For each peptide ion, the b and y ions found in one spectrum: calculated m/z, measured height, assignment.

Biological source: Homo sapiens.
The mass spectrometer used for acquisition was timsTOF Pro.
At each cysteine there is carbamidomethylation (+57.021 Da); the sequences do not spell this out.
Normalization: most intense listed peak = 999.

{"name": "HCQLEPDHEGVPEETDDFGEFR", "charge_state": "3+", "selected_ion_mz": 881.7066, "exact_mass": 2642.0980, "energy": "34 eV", "ions": [[298.10, 103, "b2"], [322.19, 100, "y2"], [426.16, 31, "b3"], [508.25, 142, "y4"], [509.21, 258, "b8++"], [539.24, 55, "b4"], [573.74, 228, "b9++"], [602.25, 336, "b10++"], [651.78, 447, "b11++"], [655.32, 61, "y5"], [668.28, 80, "b5"], [671.28, 147, "y11++"], [749.33, 105, "y13++"], [765.33, 239, "b6"], [770.35, 119, "y6"], [813.85, 78, "y14++"], [829.35, 233, "b14++"], [880.36, 117, "b7"], [882.38, 999, "y15++"], [885.37, 147, "y7"], [937.39, 142, "b16++"], [986.42, 175, "y8"], [988.42, 150, "y17++"], [994.90, 164, "b17++"], [1068.43, 64, "b18++"], [1109.48, 58, "y19++"], [1173.51, 183, "y20++"], [1203.48, 61, "b10"], [1244.51, 36, "y10"], [1253.53, 144, "y21++"], [1341.56, 69, "y11"]]}

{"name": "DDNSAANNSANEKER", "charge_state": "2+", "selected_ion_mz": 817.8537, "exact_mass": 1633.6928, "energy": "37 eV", "ions": [[432.14, 720, "b4"], [432.26, 720, "y3"], [561.30, 426, "y4"], [574.21, 884, "b6"], [675.34, 475, "y5"], [802.30, 917, "b8"], [833.41, 459, "y7"], [947.45, 934, "y8"], [1061.50, 999, "y9"], [1132.53, 426, "y10"]]}

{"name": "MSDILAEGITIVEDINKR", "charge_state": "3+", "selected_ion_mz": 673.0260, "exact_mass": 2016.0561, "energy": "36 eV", "ions": [[219.08, 337, "b2"], [334.11, 999, "b3"], [387.71, 509, "y6++"], [417.26, 146, "y3"], [437.24, 509, "y7++"], [447.19, 311, "b4"], [493.79, 258, "y8++"], [530.34, 443, "y4"], [544.31, 582, "y9++"], [560.27, 73, "b5"], [600.85, 337, "y10++"], [629.36, 212, "y11++"], [631.31, 132, "b6"], [645.37, 774, "y5"], [693.88, 344, "y12++"], [729.40, 906, "y13++"], [760.35, 304, "b7"], [774.41, 827, "y6"], [785.94, 602, "y14++"], [817.38, 79, "b8"], [842.49, 146, "y15++"], [873.48, 774, "y7"], [900.00, 185, "y16++"], [930.46, 172, "b9"], [943.52, 284, "y17++"], [986.56, 715, "y8"], [1031.51, 318, "b10"], [1087.61, 404, "y9"], [1200.69, 66, "y10"], [1257.72, 93, "y11"], [1386.76, 245, "y12"]]}

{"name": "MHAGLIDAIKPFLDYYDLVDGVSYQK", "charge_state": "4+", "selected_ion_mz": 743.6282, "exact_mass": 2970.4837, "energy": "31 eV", "ions": [[269.11, 296, "b2"], [275.17, 242, "y2"], [340.14, 160, "b3"], [369.68, 313, "b7++"], [397.17, 278, "b4"], [438.23, 124, "y3"], [448.23, 272, "y8++"], [510.25, 313, "b5"], [525.27, 349, "y4"], [525.79, 71, "b10++"], [623.33, 290, "b6"], [624.34, 455, "y5"], [681.36, 999, "y6"], [704.39, 378, "b13++"], [725.35, 225, "y12++"], [738.36, 148, "b7"], [761.91, 620, "b14++"], [782.86, 59, "y13++"], [796.38, 526, "y7"], [809.40, 219, "b8"], [843.44, 757, "b15++"], [895.45, 597, "y8"], [922.48, 148, "b9"], [924.97, 355, "b16++"], [982.48, 656, "b17++"], [1008.54, 165, "y9"], [1025.51, 248, "y17++"], [1039.03, 325, "b18++"], [1050.58, 508, "b10"], [1088.56, 148, "b19++"], [1123.56, 207, "y10"], [1174.59, 118, "b21++"], [1175.09, 502, "y20++"]]}

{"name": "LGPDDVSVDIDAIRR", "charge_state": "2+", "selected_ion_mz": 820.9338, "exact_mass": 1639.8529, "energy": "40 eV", "ions": [[383.19, 999, "b4"], [444.30, 686, "y3"], [498.22, 835, "b5"], [515.34, 298, "y4"], [597.29, 507, "b6"], [630.37, 373, "y5"], [743.45, 313, "y6"], [898.42, 373, "b9"], [1044.58, 477, "y9"], [1143.65, 999, "y10"]]}

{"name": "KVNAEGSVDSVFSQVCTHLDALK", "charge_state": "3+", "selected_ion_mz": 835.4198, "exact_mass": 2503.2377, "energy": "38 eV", "ions": [[260.20, 432, "y2"], [300.16, 269, "b6++"], [331.23, 283, "y3"], [342.21, 191, "b3"], [348.71, 361, "y6++"], [413.25, 390, "b4"], [446.26, 609, "y4"], [450.72, 333, "b9++"], [479.24, 652, "y8++"], [494.24, 645, "b10++"], [528.78, 567, "y9++"], [542.29, 439, "b5"], [543.77, 213, "b11++"], [559.34, 340, "y5"], [592.81, 312, "y10++"], [599.31, 340, "b6"], [617.31, 524, "b12++"], [636.32, 999, "y11++"], [660.83, 411, "b13++"], [686.35, 496, "b7"], [696.40, 269, "y6"], [709.86, 553, "y12++"], [724.85, 205, "b14++"], [759.39, 475, "y13++"], [774.39, 326, "b15++"], [785.42, 602, "b8"], [797.45, 163, "y7"], [802.91, 312, "y14++"], [860.42, 71, "y15++"], [900.44, 496, "b9"], [909.96, 439, "y16++"], [953.47, 269, "y17++"], [957.48, 638, "y8"], [973.46, 397, "b18++"], [981.98, 567, "y18++"], [987.47, 205, "b10"], [1030.00, 631, "b19++"], [1046.50, 283, "y19++"], [1056.55, 191, "y9"], [1082.02, 361, "y20++"], [1086.54, 319, "b11"], [1087.51, 468, "b20++"], [1123.03, 156, "b21++"], [1139.04, 156, "y21++"], [1179.57, 71, "b22++"], [1184.61, 397, "y10"], [1188.58, 170, "y22++"], [1233.61, 262, "b12"], [1271.64, 361, "y11"], [1320.64, 163, "b13"], [1418.71, 78, "y12"]]}

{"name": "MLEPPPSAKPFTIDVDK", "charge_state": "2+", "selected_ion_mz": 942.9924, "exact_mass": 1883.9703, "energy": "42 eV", "ions": [[245.13, 614, "b2"], [262.14, 657, "y2"], [361.21, 671, "y3"], [568.28, 842, "b5"], [589.32, 885, "y5"], [823.40, 999, "b8"], [934.49, 856, "y8"], [1062.58, 599, "y9"], [1317.70, 885, "y12"]]}

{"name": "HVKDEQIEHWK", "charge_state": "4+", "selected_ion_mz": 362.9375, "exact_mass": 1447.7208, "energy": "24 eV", "ions": [[237.13, 869, "b2"], [333.19, 984, "y2"], [365.23, 999, "b3"], [369.18, 652, "b6++"], [470.25, 622, "y3"], [480.26, 348, "b4"], [542.76, 608, "y8++"], [599.29, 203, "y4"], [609.30, 622, "b5"], [712.38, 637, "y5"], [737.36, 333, "b6"]]}

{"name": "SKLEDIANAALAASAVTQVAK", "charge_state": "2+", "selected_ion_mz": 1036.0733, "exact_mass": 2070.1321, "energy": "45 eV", "ions": [[218.15, 141, "y2"], [317.22, 577, "y3"], [329.22, 549, "b3"], [445.28, 605, "y4"], [458.26, 338, "b4"], [546.32, 732, "y5"], [573.29, 633, "b5"], [645.39, 689, "y6"], [686.37, 830, "b6"], [716.43, 281, "y7"], [757.41, 324, "b7"], [803.46, 591, "y8"], [871.45, 281, "b8"], [874.50, 324, "y9"], [942.49, 647, "b9"], [945.54, 999, "y10"], [1013.53, 141, "b10"], [1058.62, 310, "y11"], [1126.61, 169, "b11"], [1129.66, 310, "y12"], [1197.65, 394, "b12"], [1200.69, 591, "y13"], [1268.68, 563, "b13"]]}

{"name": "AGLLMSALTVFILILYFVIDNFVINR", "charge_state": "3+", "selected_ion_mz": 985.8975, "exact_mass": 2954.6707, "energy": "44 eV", "ions": [[486.27, 186, "b5"], [501.31, 356, "y4"], [573.31, 356, "b6"], [644.34, 423, "b7"], [648.38, 999, "y5"], [757.43, 390, "b8"], [762.43, 762, "y6"], [858.48, 677, "b9"], [877.45, 525, "y7"], [957.54, 440, "b10"], [990.54, 203, "y8"], [1399.74, 694, "y11"]]}

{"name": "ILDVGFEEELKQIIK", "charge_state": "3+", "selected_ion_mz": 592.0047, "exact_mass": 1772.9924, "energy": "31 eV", "ions": [[227.18, 371, "b2"], [260.20, 320, "y2"], [342.20, 528, "b3"], [371.76, 151, "y6++"], [373.28, 521, "y3"], [436.28, 302, "y7++"], [441.27, 251, "b4"], [500.81, 446, "y8++"], [501.34, 528, "y4"], [565.33, 339, "y9++"], [629.43, 295, "y5"], [638.86, 502, "y10++"], [667.37, 672, "y11++"], [701.37, 214, "b12++"], [716.91, 364, "y12++"], [742.52, 346, "y6"], [757.91, 729, "b13++"], [774.40, 239, "b7"], [774.42, 999, "y13++"], [830.96, 364, "y14++"], [871.56, 295, "y7"], [1000.60, 528, "y8"], [1032.49, 157, "b9"], [1129.65, 478, "y9"], [1333.74, 232, "y11"], [1401.73, 232, "b12"]]}

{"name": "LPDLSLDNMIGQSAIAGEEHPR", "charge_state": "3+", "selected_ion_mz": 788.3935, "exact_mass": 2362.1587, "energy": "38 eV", "ions": [[272.17, 425, "y2"], [409.23, 119, "y3"], [454.73, 603, "y8++"], [490.25, 534, "y9++"], [538.27, 99, "y4"], [626.31, 781, "y12++"], [724.34, 999, "y6"], [754.40, 297, "b7"], [795.37, 544, "y7"], [868.44, 376, "b8"], [908.46, 119, "y8"], [962.96, 237, "y18++"], [979.50, 475, "y9"], [999.48, 495, "b9"], [1019.50, 386, "y19++"], [1066.53, 208, "y10"], [1125.54, 109, "y21++"]]}

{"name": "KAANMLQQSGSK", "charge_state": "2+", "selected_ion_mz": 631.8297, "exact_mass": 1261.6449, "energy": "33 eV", "ions": [[271.18, 294, "b3"], [291.17, 505, "y3"], [378.20, 452, "y4"], [506.26, 999, "y5"], [516.26, 515, "b5"], [629.34, 379, "b6"], [634.32, 610, "y6"], [747.40, 799, "y7"], [878.44, 631, "y8"], [885.46, 515, "b8"], [992.48, 221, "y9"], [1063.52, 673, "y10"], [1116.55, 263, "b11"], [1134.56, 999, "y11"]]}

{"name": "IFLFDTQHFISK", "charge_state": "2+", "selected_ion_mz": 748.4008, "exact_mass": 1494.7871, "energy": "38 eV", "ions": [[234.14, 608, "y2"], [261.16, 513, "b2"], [347.23, 226, "y3"], [374.24, 530, "b3"], [494.30, 243, "y4"], [631.36, 417, "y5"], [636.34, 547, "b5"], [759.41, 460, "y6"], [860.46, 339, "y7"], [865.45, 313, "b7"], [975.49, 999, "y8"], [1002.50, 200, "b8"], [1122.56, 608, "y9"], [1149.57, 356, "b9"], [1235.64, 330, "y10"], [1262.66, 530, "b10"], [1382.71, 87, "y11"]]}